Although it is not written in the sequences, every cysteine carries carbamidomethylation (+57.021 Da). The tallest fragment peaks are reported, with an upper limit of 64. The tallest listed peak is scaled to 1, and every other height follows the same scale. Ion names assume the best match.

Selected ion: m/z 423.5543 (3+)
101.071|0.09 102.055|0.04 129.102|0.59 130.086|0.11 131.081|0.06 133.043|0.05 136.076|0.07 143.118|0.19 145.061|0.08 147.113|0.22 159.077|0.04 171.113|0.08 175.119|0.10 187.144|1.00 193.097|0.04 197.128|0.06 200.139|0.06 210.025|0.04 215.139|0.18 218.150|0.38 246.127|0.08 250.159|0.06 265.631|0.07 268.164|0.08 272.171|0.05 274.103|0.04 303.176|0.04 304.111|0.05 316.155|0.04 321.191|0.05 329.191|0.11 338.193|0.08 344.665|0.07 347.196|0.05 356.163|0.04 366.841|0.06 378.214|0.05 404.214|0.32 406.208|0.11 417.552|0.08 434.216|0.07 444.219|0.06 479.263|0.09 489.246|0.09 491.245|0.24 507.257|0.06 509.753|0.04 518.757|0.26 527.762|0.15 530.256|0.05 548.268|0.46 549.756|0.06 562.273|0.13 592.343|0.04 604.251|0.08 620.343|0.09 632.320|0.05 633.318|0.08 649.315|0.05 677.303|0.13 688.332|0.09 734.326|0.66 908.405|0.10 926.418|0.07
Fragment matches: immonium E at 102.055, y1-18 at 129.102, y1-17 at 130.086, internal-GT-28 at 131.081, immonium Y at 136.076, internal-GS at 145.061, y1 at 147.113, internal-GT at 159.077, a2 at 187.144, b2-18 at 197.128, y2-18 at 200.139, b2 at 215.139, y2 at 218.150, y5^2 at 246.127, y6-18^2 at 265.631, internal-SGE at 274.103, y7-18^2 at 316.155, y8-18^2 at 344.665, y3 at 347.196, y4 at 404.214, internal-KGYG at 406.208, parent-18^3 at 417.552, y5 at 491.245, y11-18^2 at 518.757, y11^2 at 527.762, y6-18 at 530.256, y6 at 548.268, a6 at 592.343, b6 at 620.343, y7 at 649.315, y8-18 at 688.332, y10-18 at 908.405, y10 at 926.418
Peptide: TIKGYGTGSGEAK
Reliability: high
Other contenders: -
PTMs: none; Molecular formula: C54H89N15O20; Calculated mass: 1267.6408 Da; Intensity explained: 65%; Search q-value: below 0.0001; Protein: Pyruvate dehydrogenase E1 component (aceE, Q59637); Observed mass: 1267.641 Da; Order not shown by the fragments: T1-I2, G4-G6

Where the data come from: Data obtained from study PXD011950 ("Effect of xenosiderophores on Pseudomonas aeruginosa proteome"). The sample comes from Pseudomonas aeruginosa PAO1. Recorded for this sample: strain: PAO1; material: cell lysate; medium: iron-starvation medium. Digestion protease: trypsin. Acquisition instrument: Q Exactive.